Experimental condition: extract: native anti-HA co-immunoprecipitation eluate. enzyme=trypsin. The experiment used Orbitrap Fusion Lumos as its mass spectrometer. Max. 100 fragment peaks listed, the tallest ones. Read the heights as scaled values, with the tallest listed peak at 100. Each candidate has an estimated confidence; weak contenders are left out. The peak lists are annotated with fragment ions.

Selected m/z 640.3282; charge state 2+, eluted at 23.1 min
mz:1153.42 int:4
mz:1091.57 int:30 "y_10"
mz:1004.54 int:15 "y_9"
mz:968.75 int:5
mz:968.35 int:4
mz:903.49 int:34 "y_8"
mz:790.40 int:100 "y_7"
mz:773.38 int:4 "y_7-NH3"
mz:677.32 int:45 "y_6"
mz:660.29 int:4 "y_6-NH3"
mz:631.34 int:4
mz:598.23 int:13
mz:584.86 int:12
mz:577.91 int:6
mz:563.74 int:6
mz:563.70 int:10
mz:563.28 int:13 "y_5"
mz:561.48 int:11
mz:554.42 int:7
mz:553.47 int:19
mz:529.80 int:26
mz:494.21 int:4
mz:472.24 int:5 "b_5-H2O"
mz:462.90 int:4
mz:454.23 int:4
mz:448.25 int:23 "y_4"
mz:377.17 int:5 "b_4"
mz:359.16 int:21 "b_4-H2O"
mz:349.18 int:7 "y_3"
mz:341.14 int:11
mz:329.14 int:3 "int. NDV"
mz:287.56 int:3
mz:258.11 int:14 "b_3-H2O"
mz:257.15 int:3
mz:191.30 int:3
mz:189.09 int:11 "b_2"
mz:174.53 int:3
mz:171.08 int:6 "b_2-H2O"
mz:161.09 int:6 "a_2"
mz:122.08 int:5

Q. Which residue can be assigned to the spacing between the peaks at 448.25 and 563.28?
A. Delta = 115.03; match: aspartate (D) (residue mass 115.03).

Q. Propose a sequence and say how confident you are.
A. {"TSSTILNDVSSR": 0.99}

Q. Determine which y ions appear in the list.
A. y3, y4, y5, y6, y7, y8, y9 and y10.

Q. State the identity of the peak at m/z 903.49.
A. The peak at m/z 903.49 is y_8: the last 8 residues (ILNDVSSR), charge 1+.

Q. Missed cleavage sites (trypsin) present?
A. No missed sites.

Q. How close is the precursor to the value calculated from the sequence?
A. Theoretical m/z = 640.3281, thus error = +0.2 ppm.